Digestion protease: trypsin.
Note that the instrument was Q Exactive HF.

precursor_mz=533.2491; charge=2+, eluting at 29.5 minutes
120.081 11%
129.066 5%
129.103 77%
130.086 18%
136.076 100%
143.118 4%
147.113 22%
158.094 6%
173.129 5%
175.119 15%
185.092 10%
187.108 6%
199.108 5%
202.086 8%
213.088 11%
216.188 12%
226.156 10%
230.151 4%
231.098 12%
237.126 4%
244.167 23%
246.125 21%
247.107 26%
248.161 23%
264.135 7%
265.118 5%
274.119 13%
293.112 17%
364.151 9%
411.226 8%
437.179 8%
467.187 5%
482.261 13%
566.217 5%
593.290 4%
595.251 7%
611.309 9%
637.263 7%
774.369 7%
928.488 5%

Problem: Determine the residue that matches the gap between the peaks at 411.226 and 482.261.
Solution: The difference is 71.035, which corresponds to alanine (A), residue mass 71.037.

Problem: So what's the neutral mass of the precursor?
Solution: Using (m/z − 1.00728) × 2, the mass is 1064.484 Da.

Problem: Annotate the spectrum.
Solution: 129.103 y1-H2O, 130.086 y1-NH3, 136.076 Imm-Y, 147.113 y1, 230.151 y2-H2O, 237.126 YT-CO internal, 247.107 YT-H2O internal, 248.161 y2, 264.135 a2, 265.118 YT internal, 274.119 b2-H2O, 293.112 YE internal, 364.151 YEA internal, 411.226 y3, 437.179 b3-H2O, 482.261 y4, 593.290 y5-H2O, 611.309 y5, 637.263 b5-H2O, 774.369 y6

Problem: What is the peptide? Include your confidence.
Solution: QYYEAYTK 99%

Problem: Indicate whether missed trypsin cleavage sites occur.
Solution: No missed sites.